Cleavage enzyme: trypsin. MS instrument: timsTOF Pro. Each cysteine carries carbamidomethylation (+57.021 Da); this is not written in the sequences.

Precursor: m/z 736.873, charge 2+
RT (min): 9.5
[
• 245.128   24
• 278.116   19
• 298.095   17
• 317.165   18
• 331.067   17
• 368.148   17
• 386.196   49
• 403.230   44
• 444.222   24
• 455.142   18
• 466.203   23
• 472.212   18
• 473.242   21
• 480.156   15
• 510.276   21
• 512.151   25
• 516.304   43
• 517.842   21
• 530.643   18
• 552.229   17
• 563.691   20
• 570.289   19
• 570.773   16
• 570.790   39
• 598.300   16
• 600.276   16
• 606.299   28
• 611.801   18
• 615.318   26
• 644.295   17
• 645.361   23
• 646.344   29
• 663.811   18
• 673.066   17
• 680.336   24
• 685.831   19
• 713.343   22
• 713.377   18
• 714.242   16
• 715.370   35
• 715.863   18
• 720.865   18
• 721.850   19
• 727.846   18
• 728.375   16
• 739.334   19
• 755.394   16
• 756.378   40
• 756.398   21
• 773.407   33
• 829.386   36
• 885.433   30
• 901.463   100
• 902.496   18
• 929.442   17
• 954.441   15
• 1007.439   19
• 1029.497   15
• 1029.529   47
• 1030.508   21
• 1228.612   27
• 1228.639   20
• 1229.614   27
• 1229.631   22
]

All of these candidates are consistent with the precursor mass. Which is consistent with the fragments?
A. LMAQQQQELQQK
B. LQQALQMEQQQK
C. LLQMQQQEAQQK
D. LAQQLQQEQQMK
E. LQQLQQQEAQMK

A: LMAQQQQELQQK.

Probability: 99%
Fragment matches:
y(3) +QQK: 403.230
y(5) +EL: 645.361
y(6) +Q: 773.407
y(7) +Q: 901.463
y(8) +Q: 1029.529
y(10) +AQ: 1228.639
y(11)^2 +M: 680.336
b(2) +LM: 245.128
b(4) +AQ: 444.222
y(3)-NH3: 386.196
y(6)-H2O: 755.394
y(6)-NH3: 756.398
y(9)-H2O^2: 570.289
y(9)-NH3^2: 570.790
y(10)-NH3^2: 606.299
prec-NH3^2: 728.375